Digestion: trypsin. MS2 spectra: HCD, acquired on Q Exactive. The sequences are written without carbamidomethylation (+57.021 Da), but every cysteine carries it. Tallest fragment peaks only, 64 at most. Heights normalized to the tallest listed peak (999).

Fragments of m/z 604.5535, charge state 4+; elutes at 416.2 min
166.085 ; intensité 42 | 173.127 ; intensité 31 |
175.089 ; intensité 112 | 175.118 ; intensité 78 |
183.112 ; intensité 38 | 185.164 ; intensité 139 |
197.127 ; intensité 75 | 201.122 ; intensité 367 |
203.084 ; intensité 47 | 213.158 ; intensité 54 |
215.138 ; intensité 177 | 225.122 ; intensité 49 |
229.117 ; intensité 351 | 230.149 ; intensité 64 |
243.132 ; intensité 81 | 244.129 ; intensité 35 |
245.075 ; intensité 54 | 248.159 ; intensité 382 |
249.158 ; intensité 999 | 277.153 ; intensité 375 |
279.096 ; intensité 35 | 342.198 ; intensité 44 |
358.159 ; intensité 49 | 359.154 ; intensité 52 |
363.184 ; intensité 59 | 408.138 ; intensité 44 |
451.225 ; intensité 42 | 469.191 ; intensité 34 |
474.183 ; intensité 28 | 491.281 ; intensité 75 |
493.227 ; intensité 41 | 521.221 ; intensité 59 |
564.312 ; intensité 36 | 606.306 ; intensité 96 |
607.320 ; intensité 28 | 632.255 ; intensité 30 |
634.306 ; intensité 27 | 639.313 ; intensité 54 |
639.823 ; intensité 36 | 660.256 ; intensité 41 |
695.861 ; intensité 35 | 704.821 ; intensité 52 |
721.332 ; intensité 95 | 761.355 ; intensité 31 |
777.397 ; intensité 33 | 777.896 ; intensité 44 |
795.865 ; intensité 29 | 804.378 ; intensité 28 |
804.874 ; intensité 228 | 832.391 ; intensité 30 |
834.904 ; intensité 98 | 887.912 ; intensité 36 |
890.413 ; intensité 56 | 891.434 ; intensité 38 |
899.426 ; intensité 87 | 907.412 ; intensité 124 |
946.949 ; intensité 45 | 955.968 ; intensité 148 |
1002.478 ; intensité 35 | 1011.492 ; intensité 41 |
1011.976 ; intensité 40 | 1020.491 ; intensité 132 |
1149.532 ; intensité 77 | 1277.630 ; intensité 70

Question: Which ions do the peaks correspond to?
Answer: 185.16 internal LV-28, 201.12 internal VE-28, 213.16 internal LV, 215.14 internal EL-28, 225.12 internal EL-18, 229.12 internal VE, 230.15 y_2-18, 243.13 internal EL, 244.13 internal DK, 245.08 internal ED, 248.16 y_2, 249.16 a_2, 277.15 b_2, 279.10 internal DY, 342.20 internal LVE, 358.16 internal LED, 359.15 internal DDK, 363.18 y_3, 408.14 internal EDY, 474.18 internal DDKD, 491.28 y_4, 521.22 internal LEDY, 606.31 y_5, 639.31 y_10(2+), 695.86 y_11(2+), 721.33 y_6, 777.40 y_12(2+), 777.90 y_12(2+)+i, 834.90 y_13(2+), 890.41 y_14-18(2+), 899.43 y_14(2+), 907.41 y_7, 955.97 y_15(2+), 1002.48 y_8-18, 1011.49 y_16-18(2+), 1011.98 y_16-17(2+), 1020.49 y_8, 1149.53 y_9, 1277.63 y_10

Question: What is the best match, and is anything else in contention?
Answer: YLVELEDYIKEIWDDKDTK
P(correct): 99%
Not ruled out: -